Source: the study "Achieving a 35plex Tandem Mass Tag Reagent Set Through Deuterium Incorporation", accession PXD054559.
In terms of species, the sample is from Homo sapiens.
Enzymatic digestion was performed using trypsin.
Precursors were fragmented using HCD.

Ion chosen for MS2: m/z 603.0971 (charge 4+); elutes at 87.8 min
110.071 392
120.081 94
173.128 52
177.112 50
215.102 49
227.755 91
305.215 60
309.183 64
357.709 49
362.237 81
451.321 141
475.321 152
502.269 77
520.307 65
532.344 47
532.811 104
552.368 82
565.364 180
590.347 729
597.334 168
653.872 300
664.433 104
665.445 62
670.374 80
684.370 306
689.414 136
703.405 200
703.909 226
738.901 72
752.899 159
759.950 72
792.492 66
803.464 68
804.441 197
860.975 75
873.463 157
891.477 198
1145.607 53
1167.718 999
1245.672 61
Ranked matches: {"[TMTpro]-GLDVDSLVIEHIQVNK[TMTpro] with a sodium ion in place of a proton (+21.982 Da) (unlocalised)": "90%"}
Source protein: Large ribosomal subunit protein uL22 (RPL17, P18621); Residues: 106-121
Peak labels:
  110.071 imm. H
  215.102 internal DV
  305.215 whole tag
  362.237 b1
  451.321 y1
  475.321 b2
  565.364 y2
  590.347 b3
  597.334 y7 2+
  653.872 y8 2+
  664.433 y3
  689.414 b4
  703.405 y9 2+
  703.909 y9 2+ M+1
  752.899 b11 2+
  759.950 y10 2+
  792.492 y4
  803.464 y11 2+
  804.441 b5
  860.975 y12 2+
  873.463 b13 2+
  891.477 b6